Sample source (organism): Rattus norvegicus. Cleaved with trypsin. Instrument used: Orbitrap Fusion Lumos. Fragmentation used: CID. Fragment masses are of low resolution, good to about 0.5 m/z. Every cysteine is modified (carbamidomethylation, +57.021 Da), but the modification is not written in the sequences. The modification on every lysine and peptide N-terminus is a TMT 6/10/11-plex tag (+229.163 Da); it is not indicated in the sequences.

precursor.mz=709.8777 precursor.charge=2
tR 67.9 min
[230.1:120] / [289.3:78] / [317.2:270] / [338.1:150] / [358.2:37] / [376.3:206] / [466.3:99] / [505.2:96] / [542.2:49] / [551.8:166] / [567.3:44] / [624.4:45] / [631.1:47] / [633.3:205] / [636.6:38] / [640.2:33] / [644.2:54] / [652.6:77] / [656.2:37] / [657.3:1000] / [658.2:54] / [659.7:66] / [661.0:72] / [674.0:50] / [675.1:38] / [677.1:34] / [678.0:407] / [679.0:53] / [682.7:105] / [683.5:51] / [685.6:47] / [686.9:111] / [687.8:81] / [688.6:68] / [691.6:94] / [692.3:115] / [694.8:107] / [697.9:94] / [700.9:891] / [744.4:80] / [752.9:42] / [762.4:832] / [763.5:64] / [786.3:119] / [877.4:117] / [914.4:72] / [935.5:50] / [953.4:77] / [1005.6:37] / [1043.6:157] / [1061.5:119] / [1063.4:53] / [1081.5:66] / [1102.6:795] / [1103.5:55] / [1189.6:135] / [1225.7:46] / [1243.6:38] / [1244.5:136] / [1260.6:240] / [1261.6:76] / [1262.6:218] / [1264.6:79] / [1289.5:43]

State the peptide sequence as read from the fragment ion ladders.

The neutral mass of the precursor (m/z 709.8777, 2+) is 1417.741 Da.

y ions in order from the C-terminus, measured from water plus a proton (19.018):
y1 376.3: +357.3 = K(+229.16)
y2 505.2: +128.9 = E
y3 633.3: +128.1 = Q
y4 762.4: +129.1 = E
y5 877.4: +115.0 = D
y6 1005.6: +128.2 = Q
y7 1102.6: +97.0 = P
Step from the final y ion to the whole peptide (MH+): 316.1 = S with the terminal +229.16

b series read N-terminus first; origin at a proton (1.007):
b1 317.2: +316.2 = S with the terminal +229.16
b3 542.2: +225.0 = tentatively P + Q, order unknown
b4 657.3: +115.1 = D
b5 786.3: +129.0 = E
b6 914.4: +128.1 = Q
b7 1043.6: +129.2 = E
Final b -> MH+ less water: 357.1 = K(+229.16)

matched_peptide = SPQDEQEK; calculated_mass = 1417.745 Da.

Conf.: high, 99%
Labelled peaks:
376.3	y(1)
505.2	y(2)
633.3	y(3)
762.4	y(4)
877.4	y(5)
1005.6	y(6)
1102.6	y(7)
551.8	y(7)(2+)
317.2	b(1)
542.2	b(3)
657.3	b(4)
786.3	b(5)
914.4	b(6)
1043.6	b(7)
358.2	y(1)-H2O
744.4	y(4)-H2O
640.2	b(4)-NH3
289.3	a(1)
700.9	precursor-H2O(2+)
658.2	b(4) isotope
763.5	y(4) isotope
1103.5	y(7) isotope